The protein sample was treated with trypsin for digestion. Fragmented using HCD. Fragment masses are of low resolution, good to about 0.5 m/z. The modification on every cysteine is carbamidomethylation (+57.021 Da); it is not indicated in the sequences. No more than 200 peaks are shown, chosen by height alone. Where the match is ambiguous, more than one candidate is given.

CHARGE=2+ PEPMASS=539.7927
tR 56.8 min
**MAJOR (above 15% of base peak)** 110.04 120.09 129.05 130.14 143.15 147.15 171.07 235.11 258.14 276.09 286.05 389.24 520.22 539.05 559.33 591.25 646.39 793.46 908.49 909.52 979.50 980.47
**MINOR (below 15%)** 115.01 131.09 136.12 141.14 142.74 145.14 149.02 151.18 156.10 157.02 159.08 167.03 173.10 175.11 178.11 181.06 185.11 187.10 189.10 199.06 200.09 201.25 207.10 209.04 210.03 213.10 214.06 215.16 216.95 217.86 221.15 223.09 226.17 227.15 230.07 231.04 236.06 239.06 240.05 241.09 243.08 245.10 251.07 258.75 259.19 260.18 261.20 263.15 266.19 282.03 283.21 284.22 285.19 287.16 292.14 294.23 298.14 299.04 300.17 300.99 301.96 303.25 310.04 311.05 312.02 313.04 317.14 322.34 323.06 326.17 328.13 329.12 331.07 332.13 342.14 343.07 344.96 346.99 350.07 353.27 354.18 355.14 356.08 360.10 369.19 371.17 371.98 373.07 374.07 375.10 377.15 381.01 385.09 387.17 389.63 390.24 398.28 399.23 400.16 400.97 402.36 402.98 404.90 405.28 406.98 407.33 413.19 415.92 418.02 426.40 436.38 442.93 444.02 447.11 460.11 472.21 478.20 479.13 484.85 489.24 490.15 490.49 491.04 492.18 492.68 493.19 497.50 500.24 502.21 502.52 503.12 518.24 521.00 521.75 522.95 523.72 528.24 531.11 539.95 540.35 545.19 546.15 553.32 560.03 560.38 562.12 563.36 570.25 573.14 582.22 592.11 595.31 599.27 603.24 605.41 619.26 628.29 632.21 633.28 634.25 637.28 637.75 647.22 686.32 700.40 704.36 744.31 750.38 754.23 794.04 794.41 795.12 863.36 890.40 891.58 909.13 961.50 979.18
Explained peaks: 120.09: imm F; 129.05: y1-H2O; 143.15: a2; 147.15: y1; 171.07: b2; 258.14: a3; 276.09: y2; 286.05: b3; 389.24: y3; 502.21: b5-H2O or y4; 520.22: b5; 559.33: y5; 646.39: y6; 647.22: y6 13C; 793.46: y7; 908.49: y8; 979.50: y9; 980.47: y9 13C
Leading candidate: VADFSGLLEK [almost certain]
PTMs: none | Chemical formula: C49H79N11O16 | Precursor mass error: +0.2 ppm | Share of listed intensity explained: 40% | Bonds covered: 8 of 9 | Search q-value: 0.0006 | Termini: one end was not made by the enzyme | Order not shown by the fragments: G6-L7